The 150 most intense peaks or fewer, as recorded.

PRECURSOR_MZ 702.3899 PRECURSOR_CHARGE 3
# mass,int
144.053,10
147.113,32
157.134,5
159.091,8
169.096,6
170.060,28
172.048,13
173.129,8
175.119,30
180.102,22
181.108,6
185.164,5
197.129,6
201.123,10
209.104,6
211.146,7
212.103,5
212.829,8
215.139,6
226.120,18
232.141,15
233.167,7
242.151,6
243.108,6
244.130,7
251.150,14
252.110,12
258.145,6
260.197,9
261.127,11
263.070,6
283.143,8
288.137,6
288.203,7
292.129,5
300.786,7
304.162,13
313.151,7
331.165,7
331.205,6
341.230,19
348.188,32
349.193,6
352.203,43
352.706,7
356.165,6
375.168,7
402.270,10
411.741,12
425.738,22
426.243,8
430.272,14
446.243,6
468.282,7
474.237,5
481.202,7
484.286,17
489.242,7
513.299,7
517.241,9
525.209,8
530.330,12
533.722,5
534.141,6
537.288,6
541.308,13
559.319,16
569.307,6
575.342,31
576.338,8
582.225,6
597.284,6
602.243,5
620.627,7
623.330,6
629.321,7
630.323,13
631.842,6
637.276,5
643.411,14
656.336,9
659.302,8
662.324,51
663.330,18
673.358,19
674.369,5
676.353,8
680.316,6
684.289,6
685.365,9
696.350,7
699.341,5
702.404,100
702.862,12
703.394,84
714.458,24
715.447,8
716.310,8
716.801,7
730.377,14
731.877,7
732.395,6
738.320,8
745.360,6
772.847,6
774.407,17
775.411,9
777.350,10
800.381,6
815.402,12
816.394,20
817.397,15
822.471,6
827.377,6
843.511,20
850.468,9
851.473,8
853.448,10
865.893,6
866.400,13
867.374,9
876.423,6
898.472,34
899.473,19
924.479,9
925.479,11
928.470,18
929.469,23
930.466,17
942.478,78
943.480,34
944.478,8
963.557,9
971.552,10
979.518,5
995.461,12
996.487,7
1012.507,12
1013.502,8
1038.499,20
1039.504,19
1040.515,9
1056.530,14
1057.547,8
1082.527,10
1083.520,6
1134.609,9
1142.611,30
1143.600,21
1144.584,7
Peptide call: AIRPHQFLGNQEAIQAAIK
Confidence in the match: 0.99
Alternatives: -
Modified residues: none
Molecular formula: C94H153N29O26
Theoretical neutral mass: 2104.1542 Da
Precursor error: -3.0 ppm
Bond coverage: 13 of 18
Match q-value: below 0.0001
Protein: Phosphoglycerate mutase (Bpgm, Q7TP58)
Location: 332-350
Taxon: Rattus norvegicus
Matched peaks:
m/z 147.113: y1
m/z 157.134: a2
m/z 260.197: y2
m/z 341.230: b3
m/z 352.203: b6^2+
m/z 352.706: b6^2+ 13C
m/z 402.270: y4
m/z 425.738: b7^2+
m/z 426.243: b7^2+ 13C
m/z 446.243: internal-QFLG
m/z 513.299: y5-NH3
m/z 530.330: y5
m/z 575.342: b5
m/z 623.330: b11-NH3^2+
m/z 631.842: b11^2+
m/z 643.411: y6
m/z 714.458: y7
m/z 731.877: b13^2+
m/z 822.471: a7
m/z 850.468: b7
m/z 851.473: b7 13C
m/z 963.557: b8
m/z 971.552: y9
m/z 1134.609: b10
m/z 1142.611: y11
Another precursor seems to contribute: IM(+15.99)NVIGEPIDER [z=2] - y1 175.119, b2 261.127, y2 304.162, b3 375.168, b4 474.237, y5 629.321, y8 928.470

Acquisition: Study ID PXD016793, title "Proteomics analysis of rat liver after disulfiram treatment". Sample source (organism): Rattus norvegicus. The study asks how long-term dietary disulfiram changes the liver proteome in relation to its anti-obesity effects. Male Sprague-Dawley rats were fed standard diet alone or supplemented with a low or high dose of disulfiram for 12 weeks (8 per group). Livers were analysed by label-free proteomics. Conditions of this sample: strain: Sprague-Dawley; material: liver; treatment: disulfiram; dose: 100 mg/kg body weight; medium: standard diet; time: 12 weeks. Enzymatic digestion was performed using trypsin. How were the spectra acquired? On Q Exactive, using HCD.